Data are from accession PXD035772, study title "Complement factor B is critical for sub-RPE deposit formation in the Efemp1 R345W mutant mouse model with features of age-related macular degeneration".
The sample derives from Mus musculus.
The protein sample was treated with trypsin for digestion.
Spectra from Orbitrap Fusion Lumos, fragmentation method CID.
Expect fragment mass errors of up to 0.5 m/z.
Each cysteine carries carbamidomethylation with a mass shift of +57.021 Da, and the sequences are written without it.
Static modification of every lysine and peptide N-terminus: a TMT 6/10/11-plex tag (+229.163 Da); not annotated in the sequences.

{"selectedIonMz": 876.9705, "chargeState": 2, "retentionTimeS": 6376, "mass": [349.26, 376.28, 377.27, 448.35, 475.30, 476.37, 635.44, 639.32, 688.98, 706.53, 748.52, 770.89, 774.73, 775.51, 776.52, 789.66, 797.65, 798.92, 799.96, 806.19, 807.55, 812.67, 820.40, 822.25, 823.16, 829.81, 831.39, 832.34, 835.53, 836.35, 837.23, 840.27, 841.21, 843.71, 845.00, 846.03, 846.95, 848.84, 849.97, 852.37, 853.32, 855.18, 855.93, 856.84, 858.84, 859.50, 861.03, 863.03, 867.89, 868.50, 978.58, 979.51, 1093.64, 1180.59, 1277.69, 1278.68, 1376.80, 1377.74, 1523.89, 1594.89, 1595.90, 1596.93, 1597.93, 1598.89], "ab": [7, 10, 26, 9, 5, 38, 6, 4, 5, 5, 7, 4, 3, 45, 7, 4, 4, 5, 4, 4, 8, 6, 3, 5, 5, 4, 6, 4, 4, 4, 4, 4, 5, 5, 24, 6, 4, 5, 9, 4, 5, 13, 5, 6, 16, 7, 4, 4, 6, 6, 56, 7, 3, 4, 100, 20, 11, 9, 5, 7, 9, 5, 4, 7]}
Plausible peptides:
  FVPSDGNTACVK (prob. 0.99)
Modified residues: only the fixed ones | Molecular formula: C71[13C]8H127N17[15N]2O23S | Monoisotopic mass: 1751.9282 Da | Matched intensity: 60% | Observed mass: 1751.926 Da | Order not shown by the fragments: G6-N7
Annotation:
* 376.28 = y1 +K
* 475.30 = y2 +V
* 635.44 = y3 +C
* 706.53 = y4 +A
* 807.55 = y5 +T
* 978.58 = y7 +GN
* 1093.64 = y8 +D
* 1180.59 = y9 +S
* 1277.69 = y10 +P
* 1376.80 = y11 +V
* 688.98 = y11^2
* 377.27 = b1 +F
* 476.37 = b2 +V
* 775.51 = b5 +PSD
* 1278.68 = b10
* 1377.74 = b11 +V
* 349.26 = a1
* 448.35 = a2
* 776.52 = b5 isotope
* 979.51 = y7 isotope